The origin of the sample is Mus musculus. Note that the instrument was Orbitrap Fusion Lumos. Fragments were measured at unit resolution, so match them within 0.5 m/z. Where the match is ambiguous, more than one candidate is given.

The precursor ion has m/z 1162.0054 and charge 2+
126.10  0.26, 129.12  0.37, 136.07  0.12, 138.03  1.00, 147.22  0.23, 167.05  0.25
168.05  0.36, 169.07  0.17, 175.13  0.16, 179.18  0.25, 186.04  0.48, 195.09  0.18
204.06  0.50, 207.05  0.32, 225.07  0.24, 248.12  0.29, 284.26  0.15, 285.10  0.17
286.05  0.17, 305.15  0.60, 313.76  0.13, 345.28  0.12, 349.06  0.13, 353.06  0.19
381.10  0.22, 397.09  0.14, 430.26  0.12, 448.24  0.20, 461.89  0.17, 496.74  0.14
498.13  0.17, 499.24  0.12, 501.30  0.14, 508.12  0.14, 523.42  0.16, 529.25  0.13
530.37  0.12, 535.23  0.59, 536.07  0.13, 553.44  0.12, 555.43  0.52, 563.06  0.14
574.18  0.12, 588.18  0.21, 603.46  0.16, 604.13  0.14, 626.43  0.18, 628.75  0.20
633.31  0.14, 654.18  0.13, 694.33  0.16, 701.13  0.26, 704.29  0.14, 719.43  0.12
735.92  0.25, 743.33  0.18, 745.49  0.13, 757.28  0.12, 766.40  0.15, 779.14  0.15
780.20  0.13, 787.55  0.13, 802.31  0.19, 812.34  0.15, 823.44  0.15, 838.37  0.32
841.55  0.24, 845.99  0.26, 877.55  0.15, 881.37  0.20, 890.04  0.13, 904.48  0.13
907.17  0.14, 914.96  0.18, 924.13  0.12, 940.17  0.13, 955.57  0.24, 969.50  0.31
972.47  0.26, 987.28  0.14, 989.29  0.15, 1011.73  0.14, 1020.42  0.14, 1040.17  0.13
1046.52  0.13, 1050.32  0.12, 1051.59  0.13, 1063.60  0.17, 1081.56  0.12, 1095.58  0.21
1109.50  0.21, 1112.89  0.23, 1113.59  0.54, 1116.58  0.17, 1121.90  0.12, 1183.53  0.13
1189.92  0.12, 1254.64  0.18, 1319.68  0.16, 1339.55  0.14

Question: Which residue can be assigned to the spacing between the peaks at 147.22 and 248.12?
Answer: The spacing comes out at 100.90. That corresponds to threonine (T), residue mass 101.05.

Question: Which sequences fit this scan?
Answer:
- HS[Phospho]PGEITGPGGHFMTSDSSLTK (near certain)

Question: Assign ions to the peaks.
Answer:
b2 305.15
y5 535.23
b12-H3PO4++ 555.43
y1-H2O 129.12
b2-H3PO4 207.05
y8 838.37
y9 969.50
y2 248.12
b11-H3PO4 972.47
b6 701.13
y1 147.22
b5 588.18
b12-H3PO4 1109.50
y4 448.24
b7 802.31
y10 1116.58
y6-NH3 633.31
b7-H3PO4 704.29
y5 13C 536.07
y4-H2O 430.26